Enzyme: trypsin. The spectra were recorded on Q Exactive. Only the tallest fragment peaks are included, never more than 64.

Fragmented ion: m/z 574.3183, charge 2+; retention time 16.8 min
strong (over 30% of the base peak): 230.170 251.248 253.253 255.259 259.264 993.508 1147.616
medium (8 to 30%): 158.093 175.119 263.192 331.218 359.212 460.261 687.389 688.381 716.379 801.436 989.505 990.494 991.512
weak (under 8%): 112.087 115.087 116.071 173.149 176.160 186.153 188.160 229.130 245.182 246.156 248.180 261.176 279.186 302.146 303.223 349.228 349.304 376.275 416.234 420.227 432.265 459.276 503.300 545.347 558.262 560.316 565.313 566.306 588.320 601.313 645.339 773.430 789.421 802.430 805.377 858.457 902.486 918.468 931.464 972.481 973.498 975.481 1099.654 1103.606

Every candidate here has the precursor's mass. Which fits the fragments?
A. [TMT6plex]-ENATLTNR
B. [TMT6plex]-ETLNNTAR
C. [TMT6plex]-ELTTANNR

B ([TMT6plex]-ETLNNTAR). b and y ions that find a matching peak: 6 for A, 9 for B and 4 for C.

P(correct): 0.99
Fragment ions: {"imm. R-NH3": 112.087, "y1-NH3": 158.093, "y1": 175.119, "y2-NH3": 229.130, "whole tag": 230.170, "y2": 246.156, "a1": 331.218, "b1": 359.212, "a2": 432.265, "b2": 460.261, "a3": 545.347, "y5-NH3": 558.262, "precursor-H2O^2": 565.313, "b4": 687.389, "y6": 688.381, "a5": 773.430, "y7": 789.421, "b5": 801.436, "b6": 902.486}